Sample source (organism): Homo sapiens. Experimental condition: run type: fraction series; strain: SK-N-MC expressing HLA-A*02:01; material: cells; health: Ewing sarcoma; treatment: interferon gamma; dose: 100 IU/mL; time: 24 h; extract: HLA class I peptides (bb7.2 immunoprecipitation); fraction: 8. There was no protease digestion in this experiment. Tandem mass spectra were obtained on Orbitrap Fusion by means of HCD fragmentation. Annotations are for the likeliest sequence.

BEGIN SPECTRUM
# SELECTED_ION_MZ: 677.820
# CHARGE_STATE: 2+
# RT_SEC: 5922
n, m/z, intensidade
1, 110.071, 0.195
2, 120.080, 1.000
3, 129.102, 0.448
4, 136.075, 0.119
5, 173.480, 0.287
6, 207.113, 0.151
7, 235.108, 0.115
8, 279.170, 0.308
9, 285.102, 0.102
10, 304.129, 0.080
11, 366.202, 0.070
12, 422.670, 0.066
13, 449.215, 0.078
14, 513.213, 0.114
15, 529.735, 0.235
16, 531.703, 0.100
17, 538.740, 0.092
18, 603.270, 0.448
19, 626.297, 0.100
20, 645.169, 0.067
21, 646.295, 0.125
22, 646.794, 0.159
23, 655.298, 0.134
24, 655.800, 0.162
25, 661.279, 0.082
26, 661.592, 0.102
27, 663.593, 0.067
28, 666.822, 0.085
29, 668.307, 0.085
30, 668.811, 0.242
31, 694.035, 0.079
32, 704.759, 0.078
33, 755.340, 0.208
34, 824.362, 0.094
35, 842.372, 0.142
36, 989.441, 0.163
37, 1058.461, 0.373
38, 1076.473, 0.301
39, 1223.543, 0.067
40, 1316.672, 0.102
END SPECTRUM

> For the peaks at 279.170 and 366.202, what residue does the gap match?
That is a gap of 87.032, so it matches serine (S) (residue mass 87.032).

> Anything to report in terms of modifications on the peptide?
Yes, namely oxidation on M2.

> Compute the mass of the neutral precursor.
1353.625 Da, where the mass equals 2 times (m/z − 1.00728).

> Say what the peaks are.
* 279.170 = y2 +FL
* 366.202 = y3 +S
* 285.102 = b2 +HM[Oxidation]
* 513.213 = b4 +LD
* 626.297 = b5 +I
* 755.340 = b6 +E
* 842.372 = b7 +S
* 989.441 = b8 +F
* 1076.473 = b9 +S
* 538.740 = b9 2+
* 1223.543 = b10 +F
* 449.215 = b4-CH4SO
* 824.362 = b7-H2O
* 1058.461 = b9-H2O
* 529.735 = b9-H2O 2+
* 603.270 = b10-H2O 2+
* 668.811 = parent-H2O 2+
* 207.113 = SF-CO internal
* 235.108 = SF internal
* 110.071 = imm H
* 120.080 = imm F

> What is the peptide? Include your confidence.
HM[Oxidation]LDIESFSFL
Estimated confidence: very strong, 99%

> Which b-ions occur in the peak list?
b2, b4, b5, b6, b7, b8, b9 and b10.